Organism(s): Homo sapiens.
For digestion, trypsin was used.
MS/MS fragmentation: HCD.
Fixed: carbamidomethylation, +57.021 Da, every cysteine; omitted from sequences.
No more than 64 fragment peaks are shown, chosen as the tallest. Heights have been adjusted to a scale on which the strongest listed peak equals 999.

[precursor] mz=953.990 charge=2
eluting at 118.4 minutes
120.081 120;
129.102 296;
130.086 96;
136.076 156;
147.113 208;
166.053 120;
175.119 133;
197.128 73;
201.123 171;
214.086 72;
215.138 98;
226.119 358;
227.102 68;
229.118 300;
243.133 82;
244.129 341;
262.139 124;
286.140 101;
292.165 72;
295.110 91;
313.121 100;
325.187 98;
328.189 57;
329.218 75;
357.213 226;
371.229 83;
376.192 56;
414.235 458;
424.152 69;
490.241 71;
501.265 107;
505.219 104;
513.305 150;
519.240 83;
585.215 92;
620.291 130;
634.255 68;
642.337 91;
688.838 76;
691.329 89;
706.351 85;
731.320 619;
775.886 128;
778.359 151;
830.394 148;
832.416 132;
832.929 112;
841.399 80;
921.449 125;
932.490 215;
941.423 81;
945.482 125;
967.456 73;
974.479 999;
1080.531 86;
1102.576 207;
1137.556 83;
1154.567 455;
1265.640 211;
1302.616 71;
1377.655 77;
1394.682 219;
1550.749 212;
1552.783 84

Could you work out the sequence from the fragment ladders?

A neutral mass of 1905.965 Da follows from the precursor at m/z 953.990 with charge 2+.

The y ladder begins at 19.018 (water plus a proton) and is read from the C-terminus:
y1 147.113: +128.095 = K
y2 262.139: +115.026 = D
y? 519.240: +257.101 = tentatively A + W, or C(+57.02) + P, or E + Q, order unknown
y? 620.291: +101.051 = T
y? 691.329: +71.038 = A
y? 778.359: +87.030 = S
y? 974.479: +196.120 = tentatively P + V, order unknown
y? 1102.576: +128.097 = K
y? 1265.640: +163.064 = Y
y? 1394.682: +129.042 = E
MH+ - last y ion: 512.29 = a gap, not read here

Starting from a proton (1.007), the b series reads from the N-terminus:
b2 244.129: +243.122 = tentatively D + K, or R + S, order unknown
b3 357.213: +113.084 = L/I
b4 414.235: +57.022 = G
b5 513.305: +99.070 = V
b6 642.337: +129.032 = E

From these steps alone: [243.122 Da]LGVEYK[196.120 Da]SAT[257.101 Da]DK. Read L as L or I.

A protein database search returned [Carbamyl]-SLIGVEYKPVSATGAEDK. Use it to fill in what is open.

243.122 = [Carbamyl]-SL (calculated 243.122)
196.120 = PV (calculated 196.121)
257.101 = GAE (calculated 257.101)
The peptide's calculated mass is 1905.968 Da.

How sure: 99%
Identified fragments: y1-H2O = 129.102 | y1-NH3 = 130.086 | immonium Y = 136.076 | y1 = 147.113 | internal PV = 197.128 | internal VE-CO = 201.123 | b2-H2O = 226.119 | internal VE = 229.118 | b2 = 244.129 | y2 = 262.139 | internal GVE = 286.140 | internal YK = 292.165 | a3 = 329.218 | b3 = 357.213 | b4 = 414.235 | b5 = 513.305 | y5 = 519.240 | y6 = 620.291 | b6 = 642.337 | y13-H2O²⁺ = 688.838 | y7 = 691.329 | y15²⁺ = 775.886 | y8 = 778.359 | parent-NH3²⁺ = 945.482 | y10 = 974.479 | y11 = 1102.576 | y12 = 1265.640 | y13-NH3 = 1377.655 | y13 = 1394.682